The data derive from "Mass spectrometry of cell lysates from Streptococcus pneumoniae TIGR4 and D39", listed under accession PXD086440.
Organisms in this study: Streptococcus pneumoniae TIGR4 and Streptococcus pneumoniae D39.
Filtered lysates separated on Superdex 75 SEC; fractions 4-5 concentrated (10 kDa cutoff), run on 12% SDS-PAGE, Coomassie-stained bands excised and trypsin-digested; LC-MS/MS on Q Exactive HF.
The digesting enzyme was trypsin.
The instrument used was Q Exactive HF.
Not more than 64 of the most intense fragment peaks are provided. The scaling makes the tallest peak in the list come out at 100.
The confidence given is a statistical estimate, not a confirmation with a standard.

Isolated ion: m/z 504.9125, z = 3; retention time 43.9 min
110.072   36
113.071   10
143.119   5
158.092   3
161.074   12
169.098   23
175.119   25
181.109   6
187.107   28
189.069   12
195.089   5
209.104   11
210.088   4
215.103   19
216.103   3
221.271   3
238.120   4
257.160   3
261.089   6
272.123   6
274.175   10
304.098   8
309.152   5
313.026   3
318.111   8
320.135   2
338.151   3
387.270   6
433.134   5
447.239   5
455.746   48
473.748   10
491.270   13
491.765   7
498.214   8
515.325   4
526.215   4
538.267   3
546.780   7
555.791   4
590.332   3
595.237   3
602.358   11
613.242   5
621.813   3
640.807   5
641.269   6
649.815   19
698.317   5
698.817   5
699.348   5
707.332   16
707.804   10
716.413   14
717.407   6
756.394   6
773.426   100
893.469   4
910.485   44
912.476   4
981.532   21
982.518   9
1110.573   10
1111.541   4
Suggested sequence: VDGMEAHGNSQIVR
Estimated probability: 99%
Monoisotopic mass: 1511.7151 Da
Matched intensity: 76%
Source protein: Elongation factor G (fusA, Q04MH7)
Residues: 629-642
Precursor neutral mass: 1511.716 Da
Order not shown by the fragments: I12-V13
Ion assignments:
175.119,y1 +R
387.270,y3 +IV
515.325,y4 +Q
602.358,y5 +S
716.413,y6 +N
773.426,y7 +G
910.485,y8 +H
455.746,y8++
981.532,y9 +A
491.270,y9++
1110.573,y10 +E
555.791,y10++
649.815,y12++ +GM
707.332,y13++ +D
215.103,b2 +VD
272.123,b3 +G
158.092,y1-NH3
257.160,y2-NH3
756.394,y7-NH3
893.469,y8-NH3
447.239,y8-NH3++
546.780,y10-H2O++
640.807,y12-H2O++
698.317,y13-H2O++
698.817,y13-NH3++
187.107,a2
161.074,int GM-CO
181.109,int AH-CO
189.069,int GM
195.089,int HG
209.104,int AH
261.089,int ME
304.098,int DGM
318.111,int GME
110.072,immonium H